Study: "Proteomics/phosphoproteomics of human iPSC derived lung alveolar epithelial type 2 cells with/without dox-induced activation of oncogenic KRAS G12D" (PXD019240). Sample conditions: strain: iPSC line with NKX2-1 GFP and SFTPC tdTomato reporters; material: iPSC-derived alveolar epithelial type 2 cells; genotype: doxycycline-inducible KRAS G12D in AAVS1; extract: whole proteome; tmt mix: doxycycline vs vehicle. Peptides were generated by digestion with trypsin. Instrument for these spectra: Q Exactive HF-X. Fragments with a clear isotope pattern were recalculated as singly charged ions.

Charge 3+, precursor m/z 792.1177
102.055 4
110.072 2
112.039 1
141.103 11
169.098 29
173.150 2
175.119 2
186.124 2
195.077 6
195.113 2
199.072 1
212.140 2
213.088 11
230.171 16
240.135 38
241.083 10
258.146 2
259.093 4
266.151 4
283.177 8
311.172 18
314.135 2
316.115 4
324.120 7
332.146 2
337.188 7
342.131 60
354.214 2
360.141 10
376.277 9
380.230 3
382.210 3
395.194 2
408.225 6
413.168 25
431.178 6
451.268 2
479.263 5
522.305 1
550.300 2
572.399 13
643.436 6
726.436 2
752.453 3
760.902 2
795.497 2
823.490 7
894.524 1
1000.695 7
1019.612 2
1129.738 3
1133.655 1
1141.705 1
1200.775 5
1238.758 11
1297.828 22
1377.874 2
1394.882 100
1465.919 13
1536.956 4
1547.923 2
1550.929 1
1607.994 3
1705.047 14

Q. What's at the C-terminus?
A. Lysine, i.e. K.

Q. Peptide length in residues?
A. 20 amino acid residues.

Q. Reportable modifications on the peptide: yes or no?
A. The answer is yes: acetylation on the N-terminus, a TMT 6/10/11-plex tag on K16 and a TMT 6/10/11-plex tag on K20.

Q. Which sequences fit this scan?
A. [Acetyl]-SETAPAAPAAAPPAEK[TMT6plex]APVK[TMT6plex]
Chance of being right: 99%

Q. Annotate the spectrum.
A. y(9) = 1394.882, b(3)-H2O = 342.131, internal APA = 240.135, internal AP = 169.098, b(4)-H2O = 413.168, y(8) = 1297.828, internal APAA = 311.172, whole tag = 230.171, y(13) = 1705.047, y(3) = 572.399, y(10) = 1465.919, internal AP-CO = 141.103, b(2)-H2O = 241.083, b(3) = 360.141, y(1) = 376.277, internal PAAP = 337.188, y(5) = 1000.695, internal PPAEK[TMT6plex]A = 823.490, y(4) = 643.436, internal PAAPA = 408.225, b(4) = 431.178, internal PAAPAA = 479.263, y(7) = 1200.775, y(11) = 1536.956, a(1) = 102.055, b(2) = 259.093, internal APP = 266.151, y(6) = 1129.738, y(12) = 1607.994, internal PPAEK[TMT6plex] = 752.453, a(3) = 332.146, internal PP = 195.113, internal PPAE = 395.194, internal PAEK[TMT6plex]A = 726.436, y(12)-H2O++ = 795.497

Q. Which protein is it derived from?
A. Histone H1.2 (H1-2, P16403), residues 2 to 21.

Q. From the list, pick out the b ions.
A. b2, b3 and b4.

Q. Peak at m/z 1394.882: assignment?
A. That peak, m/z 1394.882, is y(9): the last 9 residues (PPAEKAPVK), charge 1+.